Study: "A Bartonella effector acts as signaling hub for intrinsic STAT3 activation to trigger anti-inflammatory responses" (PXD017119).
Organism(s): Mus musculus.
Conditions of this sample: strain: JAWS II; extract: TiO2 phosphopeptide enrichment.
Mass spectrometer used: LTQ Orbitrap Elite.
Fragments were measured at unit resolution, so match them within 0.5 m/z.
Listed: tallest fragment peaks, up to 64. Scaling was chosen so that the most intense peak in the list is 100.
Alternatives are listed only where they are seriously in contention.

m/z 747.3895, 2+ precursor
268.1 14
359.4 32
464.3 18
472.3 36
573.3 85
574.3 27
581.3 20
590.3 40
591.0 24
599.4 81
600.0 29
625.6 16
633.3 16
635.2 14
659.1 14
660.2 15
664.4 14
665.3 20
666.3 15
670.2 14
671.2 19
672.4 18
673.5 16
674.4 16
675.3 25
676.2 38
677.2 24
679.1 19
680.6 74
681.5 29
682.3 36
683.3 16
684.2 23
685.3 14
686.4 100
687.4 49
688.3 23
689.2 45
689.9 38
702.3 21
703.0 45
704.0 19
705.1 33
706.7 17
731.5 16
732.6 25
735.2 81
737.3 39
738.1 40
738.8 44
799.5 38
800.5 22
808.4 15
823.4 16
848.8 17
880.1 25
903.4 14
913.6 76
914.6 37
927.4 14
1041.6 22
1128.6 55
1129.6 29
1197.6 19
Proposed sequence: TPS(ph)SQNLLTLLAR
Chance of being right: 0.60
Also possible: TPSS(ph)QNLLTLLAR (0.20); T(ph)PSSQNLLTLLAR (0.15)
The site of the modification is ambiguous.
Protein: Serine/threonine-protein kinase ULK1 (Ulk1, O70405)
Protein positions: 635-647
Fragment annotation, taking the likeliest candidate:
m/z 686.4: y6
m/z 573.3: y5
m/z 599.4: y11-H3PO4++
m/z 913.6: y8
m/z 1128.6: y10
m/z 687.4: y6 M+1
m/z 738.8: precursor-H2O++
m/z 799.5: y7
m/z 914.6: y8 M+1
m/z 472.3: y4
m/z 1129.6: y10 M+1
m/z 574.3: y5 M+1
m/z 800.5: y7 M+1
m/z 1041.6: y9
m/z 581.3: b5
m/z 1197.6: y11-H3PO4
m/z 823.4: b8-H3PO4
m/z 808.4: b7
m/z 268.1: b3-H3PO4
m/z 903.4: b8-H2O